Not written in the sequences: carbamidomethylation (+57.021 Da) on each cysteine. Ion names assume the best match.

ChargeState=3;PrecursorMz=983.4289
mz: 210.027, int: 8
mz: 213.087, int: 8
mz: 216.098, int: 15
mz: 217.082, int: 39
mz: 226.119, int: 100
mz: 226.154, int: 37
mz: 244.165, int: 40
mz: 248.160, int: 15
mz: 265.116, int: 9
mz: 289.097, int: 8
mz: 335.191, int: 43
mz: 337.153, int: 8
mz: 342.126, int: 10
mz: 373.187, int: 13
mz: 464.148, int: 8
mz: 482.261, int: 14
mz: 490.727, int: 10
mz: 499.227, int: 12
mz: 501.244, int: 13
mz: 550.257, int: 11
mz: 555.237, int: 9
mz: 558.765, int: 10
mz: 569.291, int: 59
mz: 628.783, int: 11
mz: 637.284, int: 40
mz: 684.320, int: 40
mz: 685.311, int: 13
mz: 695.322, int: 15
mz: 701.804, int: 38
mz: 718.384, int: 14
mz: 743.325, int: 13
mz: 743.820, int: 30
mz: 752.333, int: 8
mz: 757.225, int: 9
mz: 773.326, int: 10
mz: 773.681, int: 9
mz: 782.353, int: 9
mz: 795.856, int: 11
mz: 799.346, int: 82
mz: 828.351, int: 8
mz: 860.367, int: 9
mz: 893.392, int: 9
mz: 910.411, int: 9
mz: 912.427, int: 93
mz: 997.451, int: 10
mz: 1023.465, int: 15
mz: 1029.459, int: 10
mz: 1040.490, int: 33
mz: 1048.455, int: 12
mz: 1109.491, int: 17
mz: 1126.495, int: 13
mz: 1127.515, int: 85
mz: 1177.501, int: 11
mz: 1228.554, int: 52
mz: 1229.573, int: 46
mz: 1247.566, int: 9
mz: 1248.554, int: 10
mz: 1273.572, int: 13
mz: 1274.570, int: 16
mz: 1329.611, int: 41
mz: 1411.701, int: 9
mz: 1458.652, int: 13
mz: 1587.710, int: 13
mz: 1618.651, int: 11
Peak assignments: y2 +TK (248.160); y3 +S (335.191); y4 +F (482.261); y5 +S (569.291); y6 +D (684.320); y7 +D (799.346); y8 +I (912.427); y9 +Q (1040.490); y10 +S (1127.515); y11 +T (1228.554); y12 +T (1329.611); y13 +E (1458.652); y14 +E (1587.710); b2 +SE (217.082); b10 (1126.495); b14 (1618.651); b15++ +T (860.367); y9-NH3 (1023.465); y10-H2O (1109.491); b8-H2O (893.392); b10-NH3++ (555.237); internal-SQ (216.098); internal-PQ (226.119); internal-PQF (373.187); internal-PQFQ (501.244); internal-PQFQGH (695.322)
Peptide candidates:
#1 SEPQFQGHSQSFEETTSQIDDSFSTK at M+1	fairly confident, 85%
Modified residues: none
Molecular formula: C125H183N33O50
Monoisotopic mass: 2946.2792 Da
Protein match: Beta/gamma crystallin domain-containing protein 1 (CRYBG1, Q9Y4K1)
Position in protein: 1829-1854
Protein's organism: Homo sapiens
Residues whose order the peaks leave open: S1-E2, P3-Q10, S11-F12, T25-K26

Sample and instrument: The specimen is from Homo sapiens. The sample: clinical group: rheumatoid arthritis; material: CD4+ T cells; method: LC-MS/MS Q Exactive. Dissociation method: HCD.